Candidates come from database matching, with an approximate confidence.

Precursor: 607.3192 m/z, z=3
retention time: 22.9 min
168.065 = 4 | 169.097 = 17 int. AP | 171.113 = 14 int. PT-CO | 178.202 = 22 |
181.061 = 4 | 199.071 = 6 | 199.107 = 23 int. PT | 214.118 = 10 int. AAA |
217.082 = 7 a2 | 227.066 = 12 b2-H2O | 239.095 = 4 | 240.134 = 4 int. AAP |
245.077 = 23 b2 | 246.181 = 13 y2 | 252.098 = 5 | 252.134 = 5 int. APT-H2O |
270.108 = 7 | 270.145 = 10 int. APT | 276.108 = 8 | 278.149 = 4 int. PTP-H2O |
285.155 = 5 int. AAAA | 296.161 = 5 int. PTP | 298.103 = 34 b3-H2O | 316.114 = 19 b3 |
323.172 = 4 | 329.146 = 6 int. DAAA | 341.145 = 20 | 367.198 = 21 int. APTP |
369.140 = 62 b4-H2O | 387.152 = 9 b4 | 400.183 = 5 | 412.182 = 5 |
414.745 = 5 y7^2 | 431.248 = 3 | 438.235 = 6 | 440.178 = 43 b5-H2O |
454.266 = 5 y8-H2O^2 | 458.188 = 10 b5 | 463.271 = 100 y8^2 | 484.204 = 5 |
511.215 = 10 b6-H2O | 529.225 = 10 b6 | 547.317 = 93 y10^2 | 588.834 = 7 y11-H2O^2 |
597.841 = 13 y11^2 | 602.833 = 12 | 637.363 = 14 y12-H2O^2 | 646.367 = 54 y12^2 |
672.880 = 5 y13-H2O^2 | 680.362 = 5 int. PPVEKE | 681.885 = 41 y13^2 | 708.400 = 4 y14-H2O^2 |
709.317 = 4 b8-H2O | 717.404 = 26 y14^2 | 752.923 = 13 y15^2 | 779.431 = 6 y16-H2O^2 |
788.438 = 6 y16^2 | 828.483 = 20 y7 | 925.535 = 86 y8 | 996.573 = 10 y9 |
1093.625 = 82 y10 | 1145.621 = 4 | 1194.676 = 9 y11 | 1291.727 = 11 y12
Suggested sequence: EDAAAAPTPAPPVEKEVK
Estimated confidence: confident
PTMs: none
Precursor error: -0.3 ppm
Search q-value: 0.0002
Protein match: Uncharacterized protein (LOC112275967, A0A2K1IKE2)
Residues: 51-68
Organism: Physcomitrium patens
Neutral mass: 1818.936 Da
Stretches of unproven order: E1-D2, P12-E16, V17-K18

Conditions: Source organism: Physcomitrium patens. Sample details: material: gametophore; extract: endogenous peptides. The spectra come from peptides that were not subjected to protease digestion. Acquisition: HCD on Q Exactive HF.